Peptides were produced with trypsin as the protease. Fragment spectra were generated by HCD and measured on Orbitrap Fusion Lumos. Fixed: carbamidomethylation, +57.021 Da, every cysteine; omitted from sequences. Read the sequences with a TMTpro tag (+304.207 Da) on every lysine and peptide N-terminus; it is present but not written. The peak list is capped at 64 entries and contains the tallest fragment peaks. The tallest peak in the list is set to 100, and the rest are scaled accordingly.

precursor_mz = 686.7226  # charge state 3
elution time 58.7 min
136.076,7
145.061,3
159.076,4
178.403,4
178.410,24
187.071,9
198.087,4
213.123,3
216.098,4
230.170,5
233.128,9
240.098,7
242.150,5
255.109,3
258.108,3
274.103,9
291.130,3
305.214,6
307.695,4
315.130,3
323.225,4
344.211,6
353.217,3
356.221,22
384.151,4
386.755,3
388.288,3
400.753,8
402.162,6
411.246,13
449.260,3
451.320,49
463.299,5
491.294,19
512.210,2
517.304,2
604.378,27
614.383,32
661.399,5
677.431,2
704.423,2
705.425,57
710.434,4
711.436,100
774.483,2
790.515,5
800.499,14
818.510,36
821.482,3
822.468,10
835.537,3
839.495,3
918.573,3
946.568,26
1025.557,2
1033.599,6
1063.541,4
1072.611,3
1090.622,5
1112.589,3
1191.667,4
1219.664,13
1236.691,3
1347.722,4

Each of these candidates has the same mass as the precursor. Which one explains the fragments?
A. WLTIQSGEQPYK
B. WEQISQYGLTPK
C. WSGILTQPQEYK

A, i.e. WLTIQSGEQPYK. How many b and y ions match? 17 for A, 2 for B and 5 for C.

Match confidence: 99%
Labelled peaks: [(136.076, "Imm-Y"), (145.061, "internal SG"), (159.076, "internal GE-CO"), (187.071, "internal GE"), (198.087, "internal QS-H2O"), (216.098, "internal QS"), (240.098, "internal EQ-H2O"), (242.150, "internal IQ"), (258.108, "internal EQ"), (274.103, "internal SGE"), (305.214, "whole tag"), (307.695, "y2(2+)"), (315.130, "internal GEQ"), (356.221, "y3(2+)"), (402.162, "internal QSGE"), (451.320, "y1"), (463.299, "a1"), (491.294, "b1"), (604.378, "b2"), (614.383, "y2"), (677.431, "a3"), (705.425, "b3"), (711.436, "y3"), (790.515, "a4"), (800.499, "b4-H2O"), (818.510, "b4"), (821.482, "y4-H2O"), (822.468, "y4-NH3"), (839.495, "y4"), (918.573, "a5"), (946.568, "b5"), (1025.557, "y6"), (1033.599, "b6"), (1072.611, "b7-H2O"), (1090.622, "b7"), (1112.589, "y7"), (1191.667, "a8"), (1219.664, "b8"), (1347.722, "b9")]